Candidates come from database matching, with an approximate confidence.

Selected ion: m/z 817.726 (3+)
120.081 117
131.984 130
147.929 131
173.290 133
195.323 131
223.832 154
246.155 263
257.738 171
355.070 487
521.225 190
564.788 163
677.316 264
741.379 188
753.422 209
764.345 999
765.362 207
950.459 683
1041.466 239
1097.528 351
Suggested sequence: SPSHESVTTDLSLFSVSSAASDAR 0.90
Modifications: none
Formula: C102H163N29O41
Calculated monoisotopic mass: 2450.1561 Da
Bond coverage: 6 of 23
Ions assigned: 246.16 y2, 677.32 y7, 764.35 y8, 950.46 y10, 1097.53 y11, 1041.47 b10, 521.23 b10^2, 120.08 immonium F

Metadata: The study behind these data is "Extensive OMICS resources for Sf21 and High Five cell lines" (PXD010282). The study covers Spodoptera frugiperda and Trichoplusia ni. Recorded for this sample: strain: High Five; material: cells; extract: tryptic peptides, high pH reversed-phase prefractionated; method: MaxQuant Andromeda peak list, HCD FTMS. The proteins underwent trypsin digestion. Where isotope peaks gave a fragment's charge, it was converted to its singly charged m/z.